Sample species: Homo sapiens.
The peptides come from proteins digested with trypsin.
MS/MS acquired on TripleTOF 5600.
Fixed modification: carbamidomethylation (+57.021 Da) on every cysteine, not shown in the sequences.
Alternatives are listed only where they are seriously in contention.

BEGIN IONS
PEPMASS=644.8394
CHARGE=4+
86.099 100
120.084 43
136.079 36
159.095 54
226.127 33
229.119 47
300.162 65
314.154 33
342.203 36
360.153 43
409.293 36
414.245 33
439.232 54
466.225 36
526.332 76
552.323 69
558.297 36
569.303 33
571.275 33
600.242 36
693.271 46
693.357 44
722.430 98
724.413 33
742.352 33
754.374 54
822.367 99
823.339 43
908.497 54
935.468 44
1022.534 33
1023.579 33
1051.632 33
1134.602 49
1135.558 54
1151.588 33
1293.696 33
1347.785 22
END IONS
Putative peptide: LDLIAIPDFAPGAMENWGLITYR
P(correct): 0.90
Modifications: none | Theoretical neutral mass: 2575.3145 Da | Intensity explained: 39% | Bonds covered: 10 of 22 | Source protein: Endoplasmic reticulum aminopeptidase 2 (ERAP2, Q6P179) | Observed mass: 2575.328 Da | Order not fixed by the main ion series: L1-D2, I4-A5, I6-A10, P11-M14, G18-L19, T21-R23
Peak assignments: y3+ at 439.232; y4+ at 552.323; y6+ at 722.430; y7+ at 908.497; y8+ at 1022.534; y9+ at 1151.588; y13++ at 754.374; b2+ at 229.119; b3+ at 342.203; b5+ at 526.332; imm(L/I) at 86.099; imm(F) at 120.084